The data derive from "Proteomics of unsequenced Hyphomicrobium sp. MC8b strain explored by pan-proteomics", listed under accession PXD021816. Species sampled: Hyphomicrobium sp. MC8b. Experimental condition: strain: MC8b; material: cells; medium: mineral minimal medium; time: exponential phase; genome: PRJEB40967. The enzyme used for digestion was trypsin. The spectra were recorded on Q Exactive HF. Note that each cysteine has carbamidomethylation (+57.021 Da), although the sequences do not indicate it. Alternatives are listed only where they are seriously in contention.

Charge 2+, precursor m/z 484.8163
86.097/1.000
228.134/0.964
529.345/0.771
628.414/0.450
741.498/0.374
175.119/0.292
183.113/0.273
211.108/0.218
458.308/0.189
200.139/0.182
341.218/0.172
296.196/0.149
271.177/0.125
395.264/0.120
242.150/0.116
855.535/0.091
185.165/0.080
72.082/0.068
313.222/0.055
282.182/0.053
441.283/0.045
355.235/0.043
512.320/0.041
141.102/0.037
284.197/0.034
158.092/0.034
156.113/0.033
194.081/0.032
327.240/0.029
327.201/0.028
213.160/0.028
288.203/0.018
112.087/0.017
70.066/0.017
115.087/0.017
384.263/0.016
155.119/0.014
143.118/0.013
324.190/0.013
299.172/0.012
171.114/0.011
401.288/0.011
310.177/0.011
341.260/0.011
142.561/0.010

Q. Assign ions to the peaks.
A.
- 72.082: imm V
- 86.097: imm L/I
- 112.087: imm R-NH3
- 143.118: int VA-CO
- 158.092: y1-NH3
- 171.114: int VA
- 175.119: y1
- 185.165: int LV-CO
- 200.139: a2
- 211.108: b2-NH3
- 213.160: int LV
- 228.134: b2
- 242.150: int AGL
- 271.177: y2-NH3
- 284.197: int LVA
- 288.203: y2
- 313.222: a3
- 324.190: b3-NH3
- 327.201: int NLV
- 341.218: b3
- 355.235: int AGLI
- 384.263: y3-NH3
- 401.288: y3
- 441.283: y4-NH3
- 458.308: y4
- 512.320: y5-NH3
- 529.345: y5
- 628.414: y6
- 741.498: y7
- 855.535: y8

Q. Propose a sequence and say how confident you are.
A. LNLVAGLIR
Probability: 99%
Close rivals: nothing close

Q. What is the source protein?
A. Large ribosomal subunit protein uL22 (rplV, A0A1I7NCV3, Hyphomicrobium facile), residues 29 to 37 (not unique: other genes encoding it, 1).